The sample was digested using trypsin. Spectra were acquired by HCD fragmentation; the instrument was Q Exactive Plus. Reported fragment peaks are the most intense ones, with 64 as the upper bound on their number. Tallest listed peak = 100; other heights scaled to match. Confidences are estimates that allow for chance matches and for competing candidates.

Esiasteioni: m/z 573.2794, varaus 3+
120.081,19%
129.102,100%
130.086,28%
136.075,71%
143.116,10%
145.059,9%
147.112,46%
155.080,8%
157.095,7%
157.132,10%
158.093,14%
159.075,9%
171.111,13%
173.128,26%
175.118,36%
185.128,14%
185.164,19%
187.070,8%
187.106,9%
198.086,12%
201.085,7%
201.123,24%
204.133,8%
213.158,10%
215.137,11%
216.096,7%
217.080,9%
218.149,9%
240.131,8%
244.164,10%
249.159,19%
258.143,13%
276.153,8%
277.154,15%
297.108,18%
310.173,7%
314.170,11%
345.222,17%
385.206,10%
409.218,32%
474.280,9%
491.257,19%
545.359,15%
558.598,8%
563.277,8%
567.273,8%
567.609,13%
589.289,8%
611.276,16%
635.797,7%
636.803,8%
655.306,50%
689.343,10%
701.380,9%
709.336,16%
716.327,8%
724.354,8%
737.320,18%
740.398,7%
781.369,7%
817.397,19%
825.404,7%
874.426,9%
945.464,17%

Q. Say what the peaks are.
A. y1 +R = 175.12; y3 +YA = 409.22; y5 +SD = 611.28; y6 +I = 724.35; y7 +T = 825.40; y8(2+) +R = 491.26; y11(2+) +SSD = 635.80; y12(2+) +F = 709.34; b2 +SG = 145.06; b7 = 737.32; b12(2+) = 655.31; y1-NH3 = 158.09; b11-NH3(2+) = 589.29; precursor-H2O(3+) = 567.27; precursor-NH3(3+) = 567.61; F immonium = 120.08; Y immonium = 136.08

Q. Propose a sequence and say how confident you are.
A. SGRFSSDRTISDYAR (very high, 99%)